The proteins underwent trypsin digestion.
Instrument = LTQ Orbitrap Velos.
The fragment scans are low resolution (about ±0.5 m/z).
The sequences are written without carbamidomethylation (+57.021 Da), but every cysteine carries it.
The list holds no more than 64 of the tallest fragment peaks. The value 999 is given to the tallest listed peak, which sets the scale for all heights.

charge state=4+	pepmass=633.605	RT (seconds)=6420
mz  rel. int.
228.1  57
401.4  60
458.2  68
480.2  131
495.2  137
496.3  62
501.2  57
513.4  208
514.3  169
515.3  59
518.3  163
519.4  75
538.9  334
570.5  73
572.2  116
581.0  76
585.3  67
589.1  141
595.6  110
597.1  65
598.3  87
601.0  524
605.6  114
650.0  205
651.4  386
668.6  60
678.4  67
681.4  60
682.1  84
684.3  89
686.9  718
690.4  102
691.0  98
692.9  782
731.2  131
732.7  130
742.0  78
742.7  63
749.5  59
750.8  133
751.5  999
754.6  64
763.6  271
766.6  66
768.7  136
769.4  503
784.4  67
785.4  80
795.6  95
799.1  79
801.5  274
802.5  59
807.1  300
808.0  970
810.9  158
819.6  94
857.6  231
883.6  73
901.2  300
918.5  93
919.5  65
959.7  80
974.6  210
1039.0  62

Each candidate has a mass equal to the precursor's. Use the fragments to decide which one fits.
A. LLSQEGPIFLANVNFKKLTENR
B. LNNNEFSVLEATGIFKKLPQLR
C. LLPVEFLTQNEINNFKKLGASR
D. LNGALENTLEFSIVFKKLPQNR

B

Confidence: 99%
Assigned peaks:
  228.1 b2
  501.2 y13^3
  513.4 y4
  538.9 y14^3
  585.3 b5
  601.0 y16^3
  650.0 y17^3
  651.4 y11^2
  692.9 y18^3
  742.0 y13-H2O^2
  750.8 y13^2
  754.6 y6
  807.1 y21^3
  808.0 y14^2
  918.5 b8
  919.5 b8 13C